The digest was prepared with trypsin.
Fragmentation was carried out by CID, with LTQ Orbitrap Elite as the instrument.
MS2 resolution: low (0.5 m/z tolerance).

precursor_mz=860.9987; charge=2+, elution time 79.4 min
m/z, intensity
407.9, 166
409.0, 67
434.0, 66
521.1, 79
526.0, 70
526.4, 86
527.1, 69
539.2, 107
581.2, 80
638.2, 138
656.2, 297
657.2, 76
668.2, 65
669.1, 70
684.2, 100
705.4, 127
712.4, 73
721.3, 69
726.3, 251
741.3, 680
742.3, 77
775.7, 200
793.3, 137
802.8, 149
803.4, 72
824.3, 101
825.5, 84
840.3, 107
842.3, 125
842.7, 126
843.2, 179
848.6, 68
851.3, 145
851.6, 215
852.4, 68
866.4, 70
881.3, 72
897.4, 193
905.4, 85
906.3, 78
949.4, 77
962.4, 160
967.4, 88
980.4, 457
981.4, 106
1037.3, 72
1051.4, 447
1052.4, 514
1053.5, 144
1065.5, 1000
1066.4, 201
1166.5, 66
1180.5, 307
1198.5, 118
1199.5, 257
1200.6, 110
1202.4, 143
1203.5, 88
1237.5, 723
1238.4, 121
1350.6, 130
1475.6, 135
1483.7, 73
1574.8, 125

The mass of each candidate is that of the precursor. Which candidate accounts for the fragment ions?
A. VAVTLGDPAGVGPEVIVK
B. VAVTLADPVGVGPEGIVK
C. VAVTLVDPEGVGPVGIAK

A. Count of matched b and y ions: 17 for A, 10 for B and 6 for C.

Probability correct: 99%
Fragment ions: 638.2 [b7-H2O] | 656.2 [b7] | 657.2 [b7 13C] | 684.2 [y6] | 726.3 [y15++] | 741.3 [y7] | 742.3 [y7 13C] | 775.7 [y16++] | 824.3 [b9] | 840.3 [y8] | 881.3 [b10] | 897.4 [y9] | 962.4 [b11-H2O] | 980.4 [b11] | 981.4 [b11 13C] | 1037.3 [b12] | 1065.5 [y11] | 1066.4 [y11 13C] | 1180.5 [y12] | 1237.5 [y13] | 1238.4 [y13 13C] | 1350.6 [y14] | 1475.6 [b16] | 1574.8 [b17]